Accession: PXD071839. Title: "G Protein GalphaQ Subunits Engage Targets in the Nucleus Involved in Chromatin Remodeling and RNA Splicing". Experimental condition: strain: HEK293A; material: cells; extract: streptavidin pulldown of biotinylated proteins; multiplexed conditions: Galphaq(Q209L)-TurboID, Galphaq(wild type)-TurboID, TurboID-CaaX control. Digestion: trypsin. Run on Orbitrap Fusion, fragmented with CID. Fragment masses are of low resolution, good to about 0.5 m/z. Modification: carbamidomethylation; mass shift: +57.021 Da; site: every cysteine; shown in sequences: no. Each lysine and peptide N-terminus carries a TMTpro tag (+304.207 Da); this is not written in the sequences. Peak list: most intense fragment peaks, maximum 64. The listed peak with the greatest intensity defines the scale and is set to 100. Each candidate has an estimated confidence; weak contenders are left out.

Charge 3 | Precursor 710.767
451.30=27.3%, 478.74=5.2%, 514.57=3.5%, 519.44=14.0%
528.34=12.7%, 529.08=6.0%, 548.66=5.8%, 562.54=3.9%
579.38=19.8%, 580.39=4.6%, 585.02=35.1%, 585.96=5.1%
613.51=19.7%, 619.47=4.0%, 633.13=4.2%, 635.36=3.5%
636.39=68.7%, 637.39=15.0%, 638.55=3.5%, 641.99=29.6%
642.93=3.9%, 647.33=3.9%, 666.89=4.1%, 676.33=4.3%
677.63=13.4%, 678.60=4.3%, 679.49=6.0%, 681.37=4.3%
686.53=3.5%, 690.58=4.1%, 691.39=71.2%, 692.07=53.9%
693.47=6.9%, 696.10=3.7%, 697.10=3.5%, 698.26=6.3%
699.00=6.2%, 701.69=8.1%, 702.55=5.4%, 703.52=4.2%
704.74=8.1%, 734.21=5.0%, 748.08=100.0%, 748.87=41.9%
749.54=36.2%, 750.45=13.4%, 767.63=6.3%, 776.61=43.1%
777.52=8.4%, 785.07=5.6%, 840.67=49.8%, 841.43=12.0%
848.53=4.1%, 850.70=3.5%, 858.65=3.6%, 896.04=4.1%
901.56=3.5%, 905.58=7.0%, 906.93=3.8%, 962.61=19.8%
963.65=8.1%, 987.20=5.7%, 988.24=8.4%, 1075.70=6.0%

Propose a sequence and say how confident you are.
VGVHTGTVLGGVLGQK
Assignment confidence: firm

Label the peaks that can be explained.
451.30 y1, 519.44 b8-H2O 2+, 528.34 b8 2+, 579.38 y2, 580.39 y2 13C, 585.02 b9 2+, 613.51 b10 2+, 636.39 y3, 637.39 y3 13C, 641.99 b11 2+, 666.89 y11 2+, 691.39 b12 2+, 704.74 precursor-H2O 3+, 748.08 b13 2+, 749.54 y4, 750.45 y4 13C, 776.61 b14 2+, 840.67 b15 2+, 848.53 y5, 905.58 y6, 962.61 y7, 963.65 y7 13C, 1075.70 y8

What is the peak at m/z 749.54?
Ion: y4. m/z: 749.54. Corresponds to the last 4 residues (LGQK), charge 1+.